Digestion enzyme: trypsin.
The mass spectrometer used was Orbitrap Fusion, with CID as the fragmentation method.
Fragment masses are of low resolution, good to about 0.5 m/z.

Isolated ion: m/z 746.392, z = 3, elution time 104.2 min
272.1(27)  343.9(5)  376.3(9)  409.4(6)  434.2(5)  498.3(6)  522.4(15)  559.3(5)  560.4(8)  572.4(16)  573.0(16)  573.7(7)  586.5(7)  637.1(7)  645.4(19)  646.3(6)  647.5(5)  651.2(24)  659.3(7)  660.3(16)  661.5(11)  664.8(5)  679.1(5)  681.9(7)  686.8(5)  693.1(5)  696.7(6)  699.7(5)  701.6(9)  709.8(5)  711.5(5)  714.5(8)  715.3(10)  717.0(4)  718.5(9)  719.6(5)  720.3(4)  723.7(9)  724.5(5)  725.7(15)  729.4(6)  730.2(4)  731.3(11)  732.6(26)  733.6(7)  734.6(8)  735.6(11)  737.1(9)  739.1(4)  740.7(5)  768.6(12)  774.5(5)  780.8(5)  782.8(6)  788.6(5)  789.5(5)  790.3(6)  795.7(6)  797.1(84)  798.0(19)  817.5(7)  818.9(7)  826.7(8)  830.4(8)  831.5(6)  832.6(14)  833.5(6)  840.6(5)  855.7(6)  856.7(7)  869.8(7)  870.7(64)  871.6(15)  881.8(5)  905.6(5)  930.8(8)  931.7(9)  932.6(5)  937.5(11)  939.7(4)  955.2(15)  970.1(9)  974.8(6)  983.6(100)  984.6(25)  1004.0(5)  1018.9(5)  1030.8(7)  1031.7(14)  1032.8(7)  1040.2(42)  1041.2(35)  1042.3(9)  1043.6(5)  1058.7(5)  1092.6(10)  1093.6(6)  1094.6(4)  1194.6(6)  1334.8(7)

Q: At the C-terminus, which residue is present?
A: The residue is arginine (R).

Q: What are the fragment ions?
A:
272.1 y2
498.3 y4
645.4 y5
774.5 y6
937.5 y7
1194.6 y9
955.2 y13 2+
817.5 b3
1043.6 b5
522.4 b5 2+
651.2 b7 2+
732.6 b8 2+
797.1 b9 2+
870.7 b10 2+
983.6 b12 2+
723.7 b8-H2O 2+
789.5 a3
646.3 y5 isotope

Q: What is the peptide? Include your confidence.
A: (tmt)-VK(tmt)MPEQEYEFPEPR (99%)

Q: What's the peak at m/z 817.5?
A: That peak, m/z 817.5, is b3: the first 3 residues (VKM), charge 1+.